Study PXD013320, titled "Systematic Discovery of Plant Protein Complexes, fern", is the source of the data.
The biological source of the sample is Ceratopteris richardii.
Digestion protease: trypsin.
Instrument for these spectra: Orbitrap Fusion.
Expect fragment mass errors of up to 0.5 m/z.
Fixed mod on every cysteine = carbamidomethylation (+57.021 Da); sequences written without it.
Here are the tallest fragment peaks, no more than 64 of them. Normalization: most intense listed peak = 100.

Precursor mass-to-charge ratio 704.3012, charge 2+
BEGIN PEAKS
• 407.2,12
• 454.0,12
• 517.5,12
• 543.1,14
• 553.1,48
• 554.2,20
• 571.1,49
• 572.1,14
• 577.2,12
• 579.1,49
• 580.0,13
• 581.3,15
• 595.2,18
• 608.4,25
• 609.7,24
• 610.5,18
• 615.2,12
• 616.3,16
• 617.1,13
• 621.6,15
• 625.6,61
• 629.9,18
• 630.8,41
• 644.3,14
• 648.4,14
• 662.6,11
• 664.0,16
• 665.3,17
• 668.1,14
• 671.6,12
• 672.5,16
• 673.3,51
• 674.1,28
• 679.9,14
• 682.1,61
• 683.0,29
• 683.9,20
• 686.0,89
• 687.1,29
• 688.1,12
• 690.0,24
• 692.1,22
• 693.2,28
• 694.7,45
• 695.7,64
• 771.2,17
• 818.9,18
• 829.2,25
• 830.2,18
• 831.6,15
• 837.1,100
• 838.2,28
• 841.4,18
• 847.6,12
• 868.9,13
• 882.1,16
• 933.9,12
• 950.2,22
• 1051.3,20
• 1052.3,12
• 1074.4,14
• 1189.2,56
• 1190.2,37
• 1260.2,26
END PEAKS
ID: EQVTIEEGDGMAE
Estimated confidence: very high, 99%
Precursor error: +0.5 ppm; Matched intensity: 38%; Backbone bonds with an ion: 6 of 12; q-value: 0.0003; Protein: Proteasome subunit beta (KP509_35G055100, A0A8T2QFR2); Location: 259-271; Protein's organism: Ceratopteris richardii
Labelled peaks:
BEGIN PEAKS
• 407.2,12 <unknown>
• 454.0,12 <unknown>
• 517.5,12 <unknown>
• 543.1,14 <a5>
• 553.1,48 <b5-H2O>
• 554.2,20 <unknown>
• 571.1,49 <b5>
• 572.1,14 <b5 M+1>
• 577.2,12 <unknown>
• 579.1,49 <y6>
• 580.0,13 <y6 M+1>
• 581.3,15 <unknown>
• 595.2,18 <unknown>
• 608.4,25 <unknown>
• 609.7,24 <unknown>
• 610.5,18 <unknown>
• 615.2,12 <unknown>
• 616.3,16 <unknown>
• 617.1,13 <unknown>
• 621.6,15 <unknown>
• 625.6,61 <unknown>
• 629.9,18 <unknown>
• 630.8,41 <unknown>
• 644.3,14 <unknown>
• 648.4,14 <unknown>
• 662.6,11 <unknown>
• 664.0,16 <unknown>
• 665.3,17 <unknown>
• 668.1,14 <unknown>
• 671.6,12 <unknown>
• 672.5,16 <unknown>
• 673.3,51 <unknown>
• 674.1,28 <unknown>
• 679.9,14 <unknown>
• 682.1,61 <b6-H2O>
• 683.0,29 <b6-H2O M+1>
• 683.9,20 <unknown>
• 686.0,89 <unknown>
• 687.1,29 <unknown>
• 688.1,12 <unknown>
• 690.0,24 <y7-H2O>
• 692.1,22 <unknown>
• 693.2,28 <unknown>
• 694.7,45 <unknown>
• 695.7,64 <unknown>
• 771.2,17 <unknown>
• 818.9,18 <unknown>
• 829.2,25 <b7>
• 830.2,18 <unknown>
• 831.6,15 <unknown>
• 837.1,100 <y8>
• 838.2,28 <y8 M+1>
• 841.4,18 <unknown>
• 847.6,12 <unknown>
• 868.9,13 <unknown>
• 882.1,16 <unknown>
• 933.9,12 <unknown>
• 950.2,22 <y9>
• 1051.3,20 <y10>
• 1052.3,12 <y10 M+1>
• 1074.4,14 <unknown>
• 1189.2,56 <b11>
• 1190.2,37 <b11 M+1>
• 1260.2,26 <b12>
END PEAKS